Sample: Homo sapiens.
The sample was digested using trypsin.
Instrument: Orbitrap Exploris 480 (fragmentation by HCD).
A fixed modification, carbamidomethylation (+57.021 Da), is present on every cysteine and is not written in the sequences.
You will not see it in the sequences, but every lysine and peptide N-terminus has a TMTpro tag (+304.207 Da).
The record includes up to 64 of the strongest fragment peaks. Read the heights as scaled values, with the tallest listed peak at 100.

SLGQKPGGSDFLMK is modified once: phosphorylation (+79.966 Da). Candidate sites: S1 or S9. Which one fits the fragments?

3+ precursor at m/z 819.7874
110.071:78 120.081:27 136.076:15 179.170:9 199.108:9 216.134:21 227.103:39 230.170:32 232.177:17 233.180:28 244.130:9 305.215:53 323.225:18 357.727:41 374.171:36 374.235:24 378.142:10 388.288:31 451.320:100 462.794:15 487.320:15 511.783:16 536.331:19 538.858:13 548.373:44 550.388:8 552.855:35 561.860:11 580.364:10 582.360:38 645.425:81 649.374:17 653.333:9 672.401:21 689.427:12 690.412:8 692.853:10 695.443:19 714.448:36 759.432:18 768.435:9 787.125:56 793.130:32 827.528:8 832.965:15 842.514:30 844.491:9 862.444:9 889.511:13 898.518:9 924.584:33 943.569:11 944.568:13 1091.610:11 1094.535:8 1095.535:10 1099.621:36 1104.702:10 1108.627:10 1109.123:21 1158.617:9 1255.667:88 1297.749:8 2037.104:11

The modification is assigned to S1: S(ph)LGQKPGGSDFLMK. It is S1, and not S9, that fits y10++ at 844.491, y8+ at 1158.617 and y9+ at 1255.667.

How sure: 99%
Annotation: y1+ (451.320), y2+ (582.360), y3+ (695.443), y4+ (842.514), y8+ (1158.617), y9+ (1255.667), y10++ (844.491), b2-H3PO4+ (487.320), b4-H3PO4+ (672.401), b5-H3PO4+ (1104.702), b5-H3PO4++ (552.855), b10-H3PO4++ (759.432), b11-H3PO4++ (832.965), b12-H3PO4++ (889.511), prec-H3PO4+++ (787.125), imm F (120.081), whole tag (305.215)